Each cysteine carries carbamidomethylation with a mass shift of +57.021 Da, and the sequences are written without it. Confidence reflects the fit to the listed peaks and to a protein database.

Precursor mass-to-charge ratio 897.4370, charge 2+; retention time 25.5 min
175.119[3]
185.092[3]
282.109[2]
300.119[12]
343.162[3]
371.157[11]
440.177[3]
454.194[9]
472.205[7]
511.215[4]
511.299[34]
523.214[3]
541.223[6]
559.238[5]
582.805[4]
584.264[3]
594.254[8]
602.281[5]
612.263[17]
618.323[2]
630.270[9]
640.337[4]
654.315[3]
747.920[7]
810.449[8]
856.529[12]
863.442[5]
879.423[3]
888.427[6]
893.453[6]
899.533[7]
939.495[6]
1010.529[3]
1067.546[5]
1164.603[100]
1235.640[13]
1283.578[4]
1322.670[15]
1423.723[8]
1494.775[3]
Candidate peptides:
1. PSDATSAPGAEGLEPPAAR	99%
Bond coverage: 13 of 18 | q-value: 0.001 | Precursor neutral mass: 1792.859 Da
Peak identities:
y12	1164.603
y5	511.299
b7-H2O	612.263
y14	1322.670
y13	1235.640
b3	300.119
b4	371.157
b7	630.270
b5-H2O	454.194
y8	810.449
y15	1423.723
b5	472.205
y9	939.495
b6-H2O	541.223
p-H2O++	888.427
y11	1067.546
b6	559.238
a7	602.281
y12++	582.805
y6	640.337
b14	1283.578
a4	343.162
b2	185.092
y10	1010.529
y1	175.119
y13++	618.323
b3-H2O	282.109

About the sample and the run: The biological source of the sample is Homo sapiens. Recorded for this sample: strain: HEK293A; material: cell lysate immunoprecipitate; extract: S-protein agarose pull-down, SDS-PAGE gel slices, trypsin digest. For digestion, trypsin was used. Note that the data were acquired on LTQ Orbitrap Elite with HCD fragmentation.